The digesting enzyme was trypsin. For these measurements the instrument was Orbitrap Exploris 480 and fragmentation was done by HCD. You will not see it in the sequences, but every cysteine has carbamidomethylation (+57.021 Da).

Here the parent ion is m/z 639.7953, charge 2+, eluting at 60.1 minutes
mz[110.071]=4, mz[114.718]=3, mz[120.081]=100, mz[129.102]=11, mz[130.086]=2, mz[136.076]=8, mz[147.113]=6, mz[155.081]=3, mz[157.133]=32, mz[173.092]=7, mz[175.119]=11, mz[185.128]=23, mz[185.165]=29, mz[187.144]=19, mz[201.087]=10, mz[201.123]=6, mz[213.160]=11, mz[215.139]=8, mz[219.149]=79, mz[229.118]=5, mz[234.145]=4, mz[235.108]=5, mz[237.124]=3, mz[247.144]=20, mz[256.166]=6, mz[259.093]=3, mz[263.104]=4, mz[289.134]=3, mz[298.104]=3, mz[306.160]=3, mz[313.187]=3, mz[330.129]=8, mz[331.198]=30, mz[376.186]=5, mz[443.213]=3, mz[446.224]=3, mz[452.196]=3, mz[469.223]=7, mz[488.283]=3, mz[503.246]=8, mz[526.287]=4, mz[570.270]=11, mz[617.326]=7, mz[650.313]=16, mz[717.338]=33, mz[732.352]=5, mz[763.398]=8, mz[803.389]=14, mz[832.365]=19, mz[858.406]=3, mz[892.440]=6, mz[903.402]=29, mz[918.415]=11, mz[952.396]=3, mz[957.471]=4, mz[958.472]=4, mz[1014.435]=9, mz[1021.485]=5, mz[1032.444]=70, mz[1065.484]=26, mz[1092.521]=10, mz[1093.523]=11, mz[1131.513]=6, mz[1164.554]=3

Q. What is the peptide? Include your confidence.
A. FVEADFTYMR
Match probability: 99%
Lower-ranked matches: none found

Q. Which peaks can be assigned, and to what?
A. Imm-F = 120.081, Imm-Y = 136.076, internal EA-28 = 173.092, y1 = 175.119, internal EA = 201.087, internal VE-28 = 201.123, a2 = 219.149, internal VE = 229.118, internal DF-28 = 235.108, b2 = 247.144, internal DF = 263.104, y2-17 = 289.134, y2 = 306.160, b3 = 376.186, y3-17 = 452.196, y3 = 469.223, y4 = 570.270, y5 = 717.338, y6 = 832.365, y7 = 903.402, y8-18 = 1014.435, y8 = 1032.444, y9 = 1131.513
Likely interfering peptide: ALAEEIFGDPSK (2+, m/z 638.83): y1 = 147.113, b2 = 185.128, y2 = 234.145, b3 = 256.166, y3 = 331.198, y4 = 446.224, y5 = 503.246, y6 = 650.313, y7 = 763.398, y8 = 892.440, y9 = 1021.485, y10 = 1092.521